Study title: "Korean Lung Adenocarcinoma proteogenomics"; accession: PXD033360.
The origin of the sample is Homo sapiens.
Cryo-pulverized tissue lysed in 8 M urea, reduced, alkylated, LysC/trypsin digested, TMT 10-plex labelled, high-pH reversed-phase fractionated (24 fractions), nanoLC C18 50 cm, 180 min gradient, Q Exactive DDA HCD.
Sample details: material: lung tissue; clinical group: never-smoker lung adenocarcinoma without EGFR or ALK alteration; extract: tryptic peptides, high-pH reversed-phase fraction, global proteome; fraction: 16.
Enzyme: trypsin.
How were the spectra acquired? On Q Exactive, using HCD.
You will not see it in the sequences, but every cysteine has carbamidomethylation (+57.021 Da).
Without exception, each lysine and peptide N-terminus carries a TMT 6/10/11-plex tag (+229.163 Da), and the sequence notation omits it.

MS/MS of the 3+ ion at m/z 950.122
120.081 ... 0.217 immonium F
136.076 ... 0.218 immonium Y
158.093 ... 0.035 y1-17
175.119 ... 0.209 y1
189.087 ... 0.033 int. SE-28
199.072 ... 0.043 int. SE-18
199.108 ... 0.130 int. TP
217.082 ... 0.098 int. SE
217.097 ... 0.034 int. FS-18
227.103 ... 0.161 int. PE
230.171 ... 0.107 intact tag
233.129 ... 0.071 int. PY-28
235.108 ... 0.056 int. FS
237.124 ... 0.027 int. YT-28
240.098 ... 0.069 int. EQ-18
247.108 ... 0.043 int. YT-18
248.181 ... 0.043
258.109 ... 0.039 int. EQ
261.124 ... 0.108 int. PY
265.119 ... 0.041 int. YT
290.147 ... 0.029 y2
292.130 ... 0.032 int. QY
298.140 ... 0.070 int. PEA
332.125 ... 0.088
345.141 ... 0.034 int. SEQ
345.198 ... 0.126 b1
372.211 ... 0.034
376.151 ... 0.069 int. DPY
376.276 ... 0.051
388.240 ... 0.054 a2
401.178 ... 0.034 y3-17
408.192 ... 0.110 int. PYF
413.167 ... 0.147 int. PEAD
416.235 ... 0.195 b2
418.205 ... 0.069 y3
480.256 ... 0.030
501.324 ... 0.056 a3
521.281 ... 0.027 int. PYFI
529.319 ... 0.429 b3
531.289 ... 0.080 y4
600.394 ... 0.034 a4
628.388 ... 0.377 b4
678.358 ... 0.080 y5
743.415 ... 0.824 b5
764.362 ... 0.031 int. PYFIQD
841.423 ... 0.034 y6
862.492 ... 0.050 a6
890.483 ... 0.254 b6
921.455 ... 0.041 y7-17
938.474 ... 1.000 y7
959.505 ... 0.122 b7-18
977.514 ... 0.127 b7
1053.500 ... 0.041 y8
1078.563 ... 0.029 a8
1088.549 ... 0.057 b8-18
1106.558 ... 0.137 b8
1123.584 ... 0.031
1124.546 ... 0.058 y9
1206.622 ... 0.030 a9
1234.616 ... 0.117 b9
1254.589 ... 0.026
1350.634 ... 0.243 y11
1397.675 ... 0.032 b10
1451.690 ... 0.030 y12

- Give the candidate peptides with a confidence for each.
  DALVDFSEQYTPEADPYFIQDR
Match confidence: very high

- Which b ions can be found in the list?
  b1, b2, b3, b4, b5, b6, b7, b8, b9 and b10.

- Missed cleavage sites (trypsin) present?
  Missed cleavages: none.

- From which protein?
  Latent-transforming growth factor beta-binding protein 1 (LTBP1, Q14766), residues 1591 to 1612.

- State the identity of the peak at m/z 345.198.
  At m/z 345.198 the ion is b1, which denotes the first residue (D), charge 1+.